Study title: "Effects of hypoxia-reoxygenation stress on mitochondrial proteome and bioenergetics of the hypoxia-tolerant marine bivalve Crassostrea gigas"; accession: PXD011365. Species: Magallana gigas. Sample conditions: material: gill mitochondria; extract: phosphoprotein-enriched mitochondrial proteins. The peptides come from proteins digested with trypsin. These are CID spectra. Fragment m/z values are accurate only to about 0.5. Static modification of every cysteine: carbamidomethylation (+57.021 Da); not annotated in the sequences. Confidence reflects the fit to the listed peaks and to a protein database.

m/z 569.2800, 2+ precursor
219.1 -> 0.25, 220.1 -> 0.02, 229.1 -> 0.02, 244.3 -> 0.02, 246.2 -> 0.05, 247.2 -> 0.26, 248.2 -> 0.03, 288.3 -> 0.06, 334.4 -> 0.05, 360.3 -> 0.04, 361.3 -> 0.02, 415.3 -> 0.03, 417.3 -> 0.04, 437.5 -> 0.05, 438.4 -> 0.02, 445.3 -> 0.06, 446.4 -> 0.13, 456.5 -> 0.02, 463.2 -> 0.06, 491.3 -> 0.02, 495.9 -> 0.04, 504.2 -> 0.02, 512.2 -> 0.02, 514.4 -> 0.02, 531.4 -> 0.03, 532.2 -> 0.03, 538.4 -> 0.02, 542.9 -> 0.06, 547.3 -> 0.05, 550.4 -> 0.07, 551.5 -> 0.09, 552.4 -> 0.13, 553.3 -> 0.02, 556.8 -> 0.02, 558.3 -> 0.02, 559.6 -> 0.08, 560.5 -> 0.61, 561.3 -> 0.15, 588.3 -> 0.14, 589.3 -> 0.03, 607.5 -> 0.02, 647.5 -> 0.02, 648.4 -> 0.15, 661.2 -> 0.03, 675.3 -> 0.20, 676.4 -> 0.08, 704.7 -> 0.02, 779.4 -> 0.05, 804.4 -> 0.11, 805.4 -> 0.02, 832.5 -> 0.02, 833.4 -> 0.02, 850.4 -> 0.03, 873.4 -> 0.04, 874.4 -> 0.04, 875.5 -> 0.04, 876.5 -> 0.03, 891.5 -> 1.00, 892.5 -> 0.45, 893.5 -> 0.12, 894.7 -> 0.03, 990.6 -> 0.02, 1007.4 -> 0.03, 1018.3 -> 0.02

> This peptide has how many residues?
10 residues in total.

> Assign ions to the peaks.
| m/z | ion |
|---|---|
| 288.3 | y(2) |
| 417.3 | y(3) |
| 531.4 | y(4) |
| 588.3 | y(5) |
| 675.3 | y(6) |
| 804.4 | y(7) |
| 891.5 | y(8) |
| 446.4 | y(8)++ |
| 495.9 | y(9)++ |
| 247.2 | b(2) |
| 463.2 | b(4) |
| 607.5 | b(6) |
| 850.4 | b(8) |
| 873.4 | y(8)-H2O |
| 874.4 | y(8)-NH3 |
| 229.1 | b(2)-H2O |
| 445.3 | b(4)-H2O |
| 532.2 | b(5)-H2O |
| 833.4 | b(8)-NH3 |
| 219.1 | a(2) |
| 560.5 | precursor-H2O++ |
| 676.4 | y(6) isotope |
| 805.4 | y(7) isotope |
| 892.5 | y(8) isotope |

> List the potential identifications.
FVSESGNELR
Confidence in the match: confident

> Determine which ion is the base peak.
The peak at m/z 891.5 comes from y(8), that is, the last 8 residues (SESGNELR), charge 1+.

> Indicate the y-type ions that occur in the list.
y2, y3, y4, y5, y6, y7, y8 and y9.